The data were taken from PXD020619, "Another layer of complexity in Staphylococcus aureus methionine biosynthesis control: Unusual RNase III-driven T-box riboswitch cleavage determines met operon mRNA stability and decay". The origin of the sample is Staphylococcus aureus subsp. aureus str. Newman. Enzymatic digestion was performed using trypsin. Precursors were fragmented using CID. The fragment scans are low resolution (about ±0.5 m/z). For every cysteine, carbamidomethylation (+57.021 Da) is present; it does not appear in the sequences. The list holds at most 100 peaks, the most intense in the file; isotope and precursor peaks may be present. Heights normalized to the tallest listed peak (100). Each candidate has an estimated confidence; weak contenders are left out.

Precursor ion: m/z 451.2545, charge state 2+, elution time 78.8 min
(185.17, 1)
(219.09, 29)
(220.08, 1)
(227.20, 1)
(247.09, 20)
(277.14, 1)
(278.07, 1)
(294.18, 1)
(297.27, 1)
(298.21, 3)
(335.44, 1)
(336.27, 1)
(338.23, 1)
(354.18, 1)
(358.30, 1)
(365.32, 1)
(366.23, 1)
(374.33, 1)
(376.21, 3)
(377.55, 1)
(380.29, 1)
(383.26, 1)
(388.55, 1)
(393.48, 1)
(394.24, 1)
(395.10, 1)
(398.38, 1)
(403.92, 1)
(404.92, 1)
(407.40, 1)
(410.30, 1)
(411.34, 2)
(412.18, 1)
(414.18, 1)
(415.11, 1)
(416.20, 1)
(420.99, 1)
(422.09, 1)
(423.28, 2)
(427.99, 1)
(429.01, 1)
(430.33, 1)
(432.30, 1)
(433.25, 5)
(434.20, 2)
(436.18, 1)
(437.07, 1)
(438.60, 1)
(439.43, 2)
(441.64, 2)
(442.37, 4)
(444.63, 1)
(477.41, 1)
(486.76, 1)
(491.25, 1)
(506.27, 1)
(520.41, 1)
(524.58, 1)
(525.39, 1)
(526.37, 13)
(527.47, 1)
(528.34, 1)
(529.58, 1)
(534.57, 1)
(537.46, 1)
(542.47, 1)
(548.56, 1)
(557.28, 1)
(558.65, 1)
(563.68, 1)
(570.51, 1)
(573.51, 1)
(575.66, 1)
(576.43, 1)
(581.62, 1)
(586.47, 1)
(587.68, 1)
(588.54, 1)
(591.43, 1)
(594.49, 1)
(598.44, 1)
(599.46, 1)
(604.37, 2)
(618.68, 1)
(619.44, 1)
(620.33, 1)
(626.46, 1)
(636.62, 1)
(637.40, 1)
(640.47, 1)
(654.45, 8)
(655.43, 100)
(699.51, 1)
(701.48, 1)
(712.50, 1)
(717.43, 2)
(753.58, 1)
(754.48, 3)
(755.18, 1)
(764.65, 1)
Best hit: FVEDLIR[Label:13C(6)15N(4)] [0.99]
Precursor error: +0.0 ppm; Bond coverage: 4 of 6; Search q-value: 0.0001; Protein match: GTP cyclohydrolase FolE2 (folE2, A6QEL9); Species: Staphylococcus aureus; Measured neutral mass: 900.494 Da; Residues the ladder does not order: D4-L5, I6-R7
Labelled peaks: 219.09: a2, 247.09: b2, 298.21: y2, 376.21: b3, 442.37: p-18^2, 526.37: y4, 527.47: y4 isotope, 604.37: b5, 655.43: y5, 754.48: y6